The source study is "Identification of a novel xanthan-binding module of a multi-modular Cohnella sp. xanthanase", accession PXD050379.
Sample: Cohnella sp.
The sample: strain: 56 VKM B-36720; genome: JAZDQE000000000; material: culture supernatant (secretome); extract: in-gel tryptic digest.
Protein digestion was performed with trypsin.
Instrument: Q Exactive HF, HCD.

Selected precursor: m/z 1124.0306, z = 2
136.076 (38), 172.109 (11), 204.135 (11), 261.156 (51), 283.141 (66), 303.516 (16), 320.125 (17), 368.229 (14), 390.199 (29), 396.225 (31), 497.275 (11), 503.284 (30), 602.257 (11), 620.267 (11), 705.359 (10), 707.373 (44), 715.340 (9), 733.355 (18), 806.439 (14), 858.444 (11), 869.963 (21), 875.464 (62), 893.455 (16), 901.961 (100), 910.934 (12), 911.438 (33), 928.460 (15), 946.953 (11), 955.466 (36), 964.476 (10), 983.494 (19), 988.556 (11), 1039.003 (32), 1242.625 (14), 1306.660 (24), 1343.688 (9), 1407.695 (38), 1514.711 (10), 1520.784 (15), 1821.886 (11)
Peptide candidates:
1) SSYPGQITGNM(+31.99)IC(+57.02)VGFLEGGK (prob. 0.40)
2) something else (prob. 0.60)
Observed mass: 2246.047 Da
Identified fragments: immonium Y at 136.08, y2 at 204.14, y3 at 261.16, int. PGQ at 283.14, b3-H2O at 320.13, y4 at 390.20, int. PGQI at 396.23, int. PGQIT at 497.28, y5 at 503.28, b6-H2O at 602.26, b6 at 620.27, a7 at 705.36, y7 at 707.37, b7-H2O at 715.34, b7 at 733.36, y8 at 806.44, y18-NH3(2+) at 946.95, y18(2+) at 955.47, y14 at 1514.71